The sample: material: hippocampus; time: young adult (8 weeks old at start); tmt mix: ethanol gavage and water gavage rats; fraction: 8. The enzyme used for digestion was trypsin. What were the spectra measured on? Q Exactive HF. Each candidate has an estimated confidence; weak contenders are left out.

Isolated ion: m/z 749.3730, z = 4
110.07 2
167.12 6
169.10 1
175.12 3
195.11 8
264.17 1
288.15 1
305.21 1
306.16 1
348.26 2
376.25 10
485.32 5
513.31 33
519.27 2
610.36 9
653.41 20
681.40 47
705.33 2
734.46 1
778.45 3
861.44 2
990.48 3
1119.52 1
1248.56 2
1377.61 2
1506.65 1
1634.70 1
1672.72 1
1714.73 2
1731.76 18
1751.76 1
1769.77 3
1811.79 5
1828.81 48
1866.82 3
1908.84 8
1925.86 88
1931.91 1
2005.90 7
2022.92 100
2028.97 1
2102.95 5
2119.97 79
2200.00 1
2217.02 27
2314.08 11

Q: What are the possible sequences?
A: (+304.21)-AHPAPPPPPPPQEEEEERGEC(+57.02)LAR
Confidence in the match: confident

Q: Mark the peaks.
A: 175.12 (y1); 519.27 (y4); 705.33 (y6); 861.44 (y7); 990.48 (y8); 1119.52 (y9); 1248.56 (y10); 1377.61 (y11); 1506.65 (y12); 1634.70 (y13); 1731.76 (y14); 1828.81 (y15); 1925.86 (y16); 2022.92 (y17); 2119.97 (y18); 2217.02 (y19); 2314.08 (y20); 376.25 (b1); 513.31 (b2); 610.36 (b3); 681.40 (b4); 778.45 (b5); 1714.73 (y14-NH3); 1811.79 (y15-NH3); 1908.84 (y16-NH3); 2005.90 (y17-NH3); 2102.95 (y18-NH3); 2200.00 (y19-NH3); 348.26 (a1); 485.32 (a2); 653.41 (a4); 167.12 (PP-CO internal); 169.10 (PA internal); 195.11 (PP internal); 306.16 (HPA internal); 110.07 (imm(H)); 305.21 (intact tag)

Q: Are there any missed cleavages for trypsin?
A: 1; cleavage was missed after R18.

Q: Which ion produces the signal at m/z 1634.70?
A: You are looking at y13 at m/z 1634.70, which corresponds to the last 13 residues (QEEEEERGECLAR), charge 1+.

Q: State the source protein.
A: Amyloid-beta A4 precursor protein-binding family A member 1 (Apba1, O35430), residues 55 to 78.

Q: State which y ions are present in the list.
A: y1, y4, y6, y7, y8, y9, y10, y11, y12, y13, y14, y15, y16, y17, y18, y19 and y20.